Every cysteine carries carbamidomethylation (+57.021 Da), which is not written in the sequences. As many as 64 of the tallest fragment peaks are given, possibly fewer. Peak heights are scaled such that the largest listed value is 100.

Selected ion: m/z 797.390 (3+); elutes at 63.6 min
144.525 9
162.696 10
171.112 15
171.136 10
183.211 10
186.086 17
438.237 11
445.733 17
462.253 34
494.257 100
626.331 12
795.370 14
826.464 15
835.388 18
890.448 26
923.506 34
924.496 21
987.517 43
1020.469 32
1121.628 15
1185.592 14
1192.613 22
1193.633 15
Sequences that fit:
1. GQPPAATGPGADGQPTPPWITM(+15.99)AR 60%
Assignments:
mz,ion
186.086,b2
445.733,y7++
462.253,y8-CH4SO++
494.257,y8++
890.448,y7
923.506,y8-CH4SO
987.517,y8
1020.469,b12
1185.592,y10

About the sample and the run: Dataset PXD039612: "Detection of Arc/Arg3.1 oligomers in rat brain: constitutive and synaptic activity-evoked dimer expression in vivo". Sample organism: Rattus norvegicus. Peptides were produced with trypsin as the protease. Instrument = Orbitrap Exploris 480; fragmentation = HCD.